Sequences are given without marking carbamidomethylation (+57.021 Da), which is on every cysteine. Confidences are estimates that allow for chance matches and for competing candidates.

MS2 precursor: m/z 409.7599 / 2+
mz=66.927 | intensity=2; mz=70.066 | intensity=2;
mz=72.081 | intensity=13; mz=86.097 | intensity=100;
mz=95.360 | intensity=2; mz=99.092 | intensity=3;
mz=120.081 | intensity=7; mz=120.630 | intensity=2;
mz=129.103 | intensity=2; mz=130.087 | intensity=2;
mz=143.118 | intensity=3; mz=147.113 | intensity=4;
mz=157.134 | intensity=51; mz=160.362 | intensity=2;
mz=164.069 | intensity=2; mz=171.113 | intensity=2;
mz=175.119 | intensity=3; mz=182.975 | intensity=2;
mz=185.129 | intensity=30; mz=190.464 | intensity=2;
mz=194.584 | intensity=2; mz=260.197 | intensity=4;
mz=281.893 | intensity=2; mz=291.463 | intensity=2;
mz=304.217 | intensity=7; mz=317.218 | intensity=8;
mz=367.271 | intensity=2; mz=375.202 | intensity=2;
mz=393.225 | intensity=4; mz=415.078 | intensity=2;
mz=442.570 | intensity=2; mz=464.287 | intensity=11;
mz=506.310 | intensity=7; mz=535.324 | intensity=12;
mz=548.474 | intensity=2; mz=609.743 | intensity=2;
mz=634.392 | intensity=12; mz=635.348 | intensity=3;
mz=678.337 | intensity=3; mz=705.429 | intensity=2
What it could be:
1) LAVAFGLK, 99%
Modified residues: none
Molecular formula: C40H67N9O9
Calculated monoisotopic mass: 817.5062 Da
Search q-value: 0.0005
Organism: Synechocystis sp.
Ions assigned:
mz,ion
147.113,y1
260.197,y2
317.218,y3
464.287,y4
535.324,y5
634.392,y6
705.429,y7
185.129,b2
129.103,y1-18
130.087,y1-17
157.134,a2
143.118,int. AV-28
171.113,int. AV
375.202,int. VAFG
72.081,V immonium
86.097,L/I immonium
120.081,F immonium

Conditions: The sample under study is from Synechocystis sp. PCC 6803 substr. GT-I. Sample details: strain: PCC 6803 substrain GT-I; material: cells; medium: BG-11; setting: turbidostat photobioreactor, artificial day-night light regime, 7% CO2. Proteolysis: trypsin. Instrument: Q Exactive HF (fragmentation by HCD).